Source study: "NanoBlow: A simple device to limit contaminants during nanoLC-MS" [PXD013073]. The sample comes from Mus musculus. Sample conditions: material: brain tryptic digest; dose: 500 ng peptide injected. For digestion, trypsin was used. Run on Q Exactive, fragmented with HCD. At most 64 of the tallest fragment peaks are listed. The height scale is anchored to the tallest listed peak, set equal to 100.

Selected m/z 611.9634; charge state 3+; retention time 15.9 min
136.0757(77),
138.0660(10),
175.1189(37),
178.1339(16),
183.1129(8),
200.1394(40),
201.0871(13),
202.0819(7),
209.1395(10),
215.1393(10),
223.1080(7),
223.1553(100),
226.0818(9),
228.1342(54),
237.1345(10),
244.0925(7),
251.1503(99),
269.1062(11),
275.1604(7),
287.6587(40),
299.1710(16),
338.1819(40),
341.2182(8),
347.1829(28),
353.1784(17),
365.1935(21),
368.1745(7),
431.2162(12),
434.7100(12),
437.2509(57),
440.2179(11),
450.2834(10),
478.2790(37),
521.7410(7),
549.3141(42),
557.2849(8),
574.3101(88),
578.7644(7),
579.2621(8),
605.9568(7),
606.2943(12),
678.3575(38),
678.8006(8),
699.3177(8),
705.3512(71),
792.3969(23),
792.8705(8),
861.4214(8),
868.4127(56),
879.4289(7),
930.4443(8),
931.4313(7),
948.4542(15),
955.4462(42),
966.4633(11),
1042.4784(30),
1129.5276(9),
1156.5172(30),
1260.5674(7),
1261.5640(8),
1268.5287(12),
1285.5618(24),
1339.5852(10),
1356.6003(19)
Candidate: HLNLAENSSYMHVYR
Posterior probability: 99%
Elemental formula: C80H120N24O24S; Monoisotopic mass: 1832.8628 Da; Mass error: +3.0 ppm; Residues the ladder does not order: H1-L2
Peak labels:
136.0757,imm Y
175.1189,y1
200.1394,internal LN-CO
201.0871,internal AE
202.0819,internal NS
209.1395,internal HV-CO
223.1553,a2
226.0818,internal EN-H2O
228.1342,internal LN
237.1345,internal HV
244.0925,internal EN
251.1503,b2
269.1062,internal MH
275.1604,b5++
287.6587,y4++
299.1710,internal NLA
338.1819,y2
341.2182,internal LNL
347.1829,b3-H2O
353.1784,y5++
365.1935,b3
368.1745,internal MHV
431.2162,b8-H2O++
434.7100,y6++
437.2509,y3
440.2179,b8++
450.2834,a4
478.2790,b4
521.7410,y8++
549.3141,b5
557.2849,y4-NH3
574.3101,y4
578.7644,y9++
579.2621,y9++ isotope
605.9568,precursor-H2O+++
606.2943,precursor-H2O+++ isotope
678.3575,b6
678.8006,y11++
699.3177,b12++
705.3512,y5
792.3969,b7
861.4214,b8-H2O
868.4127,y6
879.4289,b8
948.4542,b9-H2O
955.4462,y7
966.4633,b9
1042.4784,y8
1129.5276,b10
1156.5172,y9
1260.5674,b11
1261.5640,b11 isotope
1268.5287,y10-NH3
1285.5618,y10
1339.5852,y11-NH3
1356.6003,y11